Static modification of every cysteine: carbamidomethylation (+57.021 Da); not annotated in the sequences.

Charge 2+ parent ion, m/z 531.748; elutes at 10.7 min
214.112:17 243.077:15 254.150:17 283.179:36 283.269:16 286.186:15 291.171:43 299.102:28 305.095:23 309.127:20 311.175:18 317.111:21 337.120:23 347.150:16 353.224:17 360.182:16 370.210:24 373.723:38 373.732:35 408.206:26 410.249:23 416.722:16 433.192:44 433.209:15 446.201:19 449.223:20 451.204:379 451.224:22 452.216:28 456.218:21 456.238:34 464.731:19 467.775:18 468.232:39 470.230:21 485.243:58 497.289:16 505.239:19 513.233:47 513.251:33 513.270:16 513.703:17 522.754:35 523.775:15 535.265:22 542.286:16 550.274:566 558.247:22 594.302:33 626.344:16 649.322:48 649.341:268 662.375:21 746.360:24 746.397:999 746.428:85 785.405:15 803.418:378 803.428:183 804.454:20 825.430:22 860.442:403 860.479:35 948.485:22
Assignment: DSGGPVVCSGK (prob. 0.99)
Monoisotopic mass: 1061.4812 Da; Explained intensity: 73%; Protein's organism: Bos taurus; Neutral mass: 1061.481 Da; Cleavage: one end was not made by the enzyme; Residues the ladder does not order: D1-S2, S9-K11
Fragment annotation:
291.171 → y3
299.102 → b4-H2O
305.095 → int(CSG)
311.175 → int(GGPV)
317.111 → b4
353.224 → int(GPVV)
433.192 → y4-H2O
451.204 → y4
485.243 → a6
513.233 → b6
522.754 → p-H2O 2+
550.274 → y5
594.302 → b7-H2O
649.341 → y6
746.397 → y7
785.405 → y8-H2O
803.418 → y8
860.442 → y9

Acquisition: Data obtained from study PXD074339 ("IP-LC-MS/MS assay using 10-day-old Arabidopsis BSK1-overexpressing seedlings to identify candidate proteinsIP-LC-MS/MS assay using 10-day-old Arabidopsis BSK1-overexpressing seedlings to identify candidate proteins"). Sample species: Arabidopsis thaliana. Sample details: material: seedlings; time: 10 days; extract: anti-GFP immunoprecipitation. Peptides were produced with trypsin as the protease. These are CID spectra acquired on timsTOF Pro.